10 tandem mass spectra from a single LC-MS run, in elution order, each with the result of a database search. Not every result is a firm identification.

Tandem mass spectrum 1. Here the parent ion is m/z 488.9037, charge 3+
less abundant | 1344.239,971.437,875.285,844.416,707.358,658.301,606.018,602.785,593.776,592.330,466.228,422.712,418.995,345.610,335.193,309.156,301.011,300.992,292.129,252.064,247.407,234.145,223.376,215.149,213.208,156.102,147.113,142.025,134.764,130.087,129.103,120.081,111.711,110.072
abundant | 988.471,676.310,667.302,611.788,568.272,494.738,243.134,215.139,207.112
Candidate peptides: {"LESFGSHDGK(lac)TSK": "90%"}
Labelled peaks: [(110.072, "imm. H"), (120.081, "imm. F"), (129.103, "y1-H2O"), (130.087, "y1-NH3"), (147.113, "y1"), (215.139, "a2"), (234.145, "y2"), (243.134, "b2"), (292.129, "SFG internal"), (335.193, "y3"), (422.712, "y7++"), (466.228, "y8++"), (494.738, "y9++"), (568.272, "y10++"), (592.330, "y5"), (602.785, "y11-H2O++"), (611.788, "y11++"), (667.302, "y12-H2O++"), (676.310, "y12++"), (707.358, "y6"), (844.416, "y7"), (971.437, "y9-NH3"), (988.471, "y9")]

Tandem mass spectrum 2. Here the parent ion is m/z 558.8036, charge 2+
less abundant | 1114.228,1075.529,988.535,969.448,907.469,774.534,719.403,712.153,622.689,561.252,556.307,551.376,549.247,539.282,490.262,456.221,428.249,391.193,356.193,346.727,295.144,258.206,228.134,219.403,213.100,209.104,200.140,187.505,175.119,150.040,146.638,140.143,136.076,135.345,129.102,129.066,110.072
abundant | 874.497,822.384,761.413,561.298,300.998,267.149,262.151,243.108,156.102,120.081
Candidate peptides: {"GANLK(lac)AVESR": "90%"}
Labelled peaks: [(129.066, "b2"), (175.119, "y1"), (200.140, "NL-CO internal"), (228.134, "NL internal"), (243.108, "b3"), (262.151, "y2"), (356.193, "b4"), (391.193, "y3"), (428.249, "NLK(lac) internal"), (490.262, "y4"), (539.282, "b5-NH3"), (556.307, "b5"), (561.298, "y5"), (761.413, "y6"), (874.497, "y7"), (988.535, "y8")]

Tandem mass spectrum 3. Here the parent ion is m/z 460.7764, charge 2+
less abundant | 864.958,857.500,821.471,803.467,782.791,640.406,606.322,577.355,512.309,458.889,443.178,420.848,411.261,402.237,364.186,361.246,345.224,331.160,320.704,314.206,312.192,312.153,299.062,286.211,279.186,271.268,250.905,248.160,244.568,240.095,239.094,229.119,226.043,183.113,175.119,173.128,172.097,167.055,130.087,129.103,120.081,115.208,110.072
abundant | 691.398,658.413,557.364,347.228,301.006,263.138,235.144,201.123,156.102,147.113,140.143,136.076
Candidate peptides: {"VYTPLK(lac)K": "90%"}
Labelled peaks: [(129.103, "y1-H2O"), (130.087, "y1-NH3"), (136.076, "imm. Y"), (147.113, "y1"), (235.144, "a2"), (263.138, "b2"), (279.186, "y4++"), (286.211, "LK(lac)-CO internal"), (312.192, "TPL internal"), (314.206, "LK(lac) internal"), (320.704, "y5-H2O++"), (347.228, "y2"), (364.186, "b3"), (402.237, "y6-H2O++"), (411.261, "PLK(lac) internal"), (512.309, "TPLK(lac) internal"), (557.364, "y4"), (640.406, "y5-H2O"), (658.413, "y5"), (803.467, "y6-H2O"), (821.471, "y6")]

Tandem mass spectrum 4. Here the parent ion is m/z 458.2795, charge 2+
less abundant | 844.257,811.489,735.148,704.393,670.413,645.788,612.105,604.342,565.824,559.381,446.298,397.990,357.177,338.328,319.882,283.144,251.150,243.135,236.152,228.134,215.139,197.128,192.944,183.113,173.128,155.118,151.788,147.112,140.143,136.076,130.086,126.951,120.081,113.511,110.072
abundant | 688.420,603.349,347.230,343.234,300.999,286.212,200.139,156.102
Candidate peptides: {"LNELVK(lac)K": "90%"}
Labelled peaks: [(130.086, "y1-NH3"), (147.112, "y1"), (200.139, "a2"), (228.134, "b2"), (347.230, "y2"), (357.177, "b3"), (446.298, "y3"), (559.381, "y4"), (670.413, "y5-H2O"), (688.420, "y5")]

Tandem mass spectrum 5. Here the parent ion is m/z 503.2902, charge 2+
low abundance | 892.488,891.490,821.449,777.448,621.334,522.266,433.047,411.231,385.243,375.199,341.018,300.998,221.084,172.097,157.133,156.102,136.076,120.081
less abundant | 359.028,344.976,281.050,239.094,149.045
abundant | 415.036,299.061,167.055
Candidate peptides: {"LAK(lac)VFAER": "40%"}
Labelled peaks: [(120.081, "imm. F"), (157.133, "a2"), (375.199, "y3"), (385.243, "b3"), (411.231, "y6++"), (522.266, "y4"), (621.334, "y5"), (821.449, "y6"), (892.488, "y7")]

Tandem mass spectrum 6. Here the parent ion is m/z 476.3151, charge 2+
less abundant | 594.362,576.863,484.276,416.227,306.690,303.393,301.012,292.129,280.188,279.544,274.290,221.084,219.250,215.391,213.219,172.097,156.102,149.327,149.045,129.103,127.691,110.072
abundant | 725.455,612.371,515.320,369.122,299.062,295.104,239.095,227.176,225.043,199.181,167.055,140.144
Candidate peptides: {"IILPPK(lac)AK": "20%", "ILLPPK(lac)AK": "20%"}
Labelled peaks, taking the likeliest candidate: [(129.103, "y1-H2O"), (199.181, "a2"), (227.176, "b2"), (306.690, "y5++"), (515.320, "y4"), (612.371, "y5"), (725.455, "y6")]

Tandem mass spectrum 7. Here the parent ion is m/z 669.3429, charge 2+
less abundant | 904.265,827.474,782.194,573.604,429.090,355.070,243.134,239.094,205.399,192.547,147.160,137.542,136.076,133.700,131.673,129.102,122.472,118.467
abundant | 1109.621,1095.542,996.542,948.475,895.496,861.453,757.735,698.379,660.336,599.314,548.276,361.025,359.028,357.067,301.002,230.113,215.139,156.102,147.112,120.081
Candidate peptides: {"ELFSYVDK(lac)HK": "85%"}
Labelled peaks: [(120.081, "imm. F"), (129.102, "y1-H2O"), (136.076, "imm. Y"), (147.112, "y1"), (215.139, "a2"), (243.134, "b2"), (548.276, "y8++"), (599.314, "y4"), (660.336, "precursor-H2O++"), (698.379, "y5"), (861.453, "y6"), (948.475, "y7"), (1095.542, "y8")]

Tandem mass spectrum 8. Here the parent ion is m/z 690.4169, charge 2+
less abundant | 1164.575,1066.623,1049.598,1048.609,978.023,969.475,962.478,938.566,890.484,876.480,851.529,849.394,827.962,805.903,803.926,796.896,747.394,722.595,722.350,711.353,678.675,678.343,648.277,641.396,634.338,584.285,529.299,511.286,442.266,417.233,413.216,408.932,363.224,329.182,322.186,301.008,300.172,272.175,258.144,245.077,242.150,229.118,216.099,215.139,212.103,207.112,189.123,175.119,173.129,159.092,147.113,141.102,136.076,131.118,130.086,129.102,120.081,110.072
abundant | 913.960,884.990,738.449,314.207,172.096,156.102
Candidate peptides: {"LK(lac)QSLPPGLQVK": "90%"}
Labelled peaks: [(129.102, "y1-H2O"), (130.086, "y1-NH3"), (147.113, "y1"), (314.207, "b2"), (329.182, "QSL internal"), (442.266, "b3"), (511.286, "b4-H2O"), (529.299, "b4"), (641.396, "y6"), (738.449, "y7"), (851.529, "y8"), (876.480, "b8-NH3"), (938.566, "y9"), (1048.609, "y10-H2O"), (1049.598, "y10-NH3"), (1066.623, "y10")]

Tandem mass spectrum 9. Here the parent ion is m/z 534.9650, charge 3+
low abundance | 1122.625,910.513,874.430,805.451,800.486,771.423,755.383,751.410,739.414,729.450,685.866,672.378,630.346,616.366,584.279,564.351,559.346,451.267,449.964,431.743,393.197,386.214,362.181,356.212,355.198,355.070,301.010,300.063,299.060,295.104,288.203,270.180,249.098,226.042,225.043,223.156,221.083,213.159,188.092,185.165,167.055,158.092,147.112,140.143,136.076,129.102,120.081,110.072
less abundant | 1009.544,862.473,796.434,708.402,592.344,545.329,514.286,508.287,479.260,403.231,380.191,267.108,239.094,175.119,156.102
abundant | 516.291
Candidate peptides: {"VLEHIFGPK(lac)GYIR via the M+2 peak": "90%"}
Labelled peaks: [(110.072, "imm. H"), (120.081, "imm. F"), (136.076, "imm. Y"), (158.092, "y1-NH3"), (175.119, "y1"), (185.165, "a2"), (213.159, "b2"), (288.203, "y2"), (355.198, "GPK(lac) internal"), (362.181, "LEH-H2O internal"), (380.191, "LEH internal"), (403.231, "y6++"), (431.743, "y7++"), (451.267, "y3"), (479.260, "b4"), (508.287, "y4"), (564.351, "a5"), (592.344, "b5"), (630.346, "y10++"), (685.866, "y11-H2O++"), (708.402, "y5"), (739.414, "b6"), (751.410, "y12++"), (796.434, "b7"), (805.451, "y6"), (862.473, "y7"), (1009.544, "y8"), (1122.625, "y9")]

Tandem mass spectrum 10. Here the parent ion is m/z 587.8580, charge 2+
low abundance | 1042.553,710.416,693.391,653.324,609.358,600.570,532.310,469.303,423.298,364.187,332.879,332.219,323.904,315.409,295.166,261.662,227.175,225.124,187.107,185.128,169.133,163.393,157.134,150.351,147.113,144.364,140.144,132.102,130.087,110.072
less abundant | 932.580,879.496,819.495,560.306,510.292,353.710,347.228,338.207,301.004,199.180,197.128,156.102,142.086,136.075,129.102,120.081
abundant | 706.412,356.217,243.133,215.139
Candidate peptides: {"EILIPVYK(lac)K": "90%"}
Labelled peaks: [(129.102, "y1-H2O"), (130.087, "y1-NH3"), (136.075, "imm. Y"), (147.113, "y1"), (169.133, "PV-CO internal"), (197.128, "PV internal"), (199.180, "IL-CO internal"), (215.139, "a2"), (225.124, "b2-H2O"), (227.175, "IL internal"), (243.133, "b2"), (338.207, "b3-H2O"), (347.228, "y2"), (353.710, "y5++"), (356.217, "b3"), (364.187, "YK(lac) internal"), (423.298, "LIPV internal"), (469.303, "b4"), (510.292, "y3"), (560.306, "PVYK(lac) internal"), (609.358, "y4"), (706.412, "y5"), (819.495, "y6"), (932.580, "y7")]

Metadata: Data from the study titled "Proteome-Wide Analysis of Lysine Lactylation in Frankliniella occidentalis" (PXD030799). Origin (species): Frankliniella sp. BIOUG14947-G11. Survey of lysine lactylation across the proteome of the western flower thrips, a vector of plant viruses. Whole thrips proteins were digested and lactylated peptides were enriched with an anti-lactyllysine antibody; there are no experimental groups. Conditions of this sample: material: whole insect; extract: anti-lactyllysine immunoaffinity enrichment. Protein cleavage by trypsin. Setup: Q Exactive HF, HCD.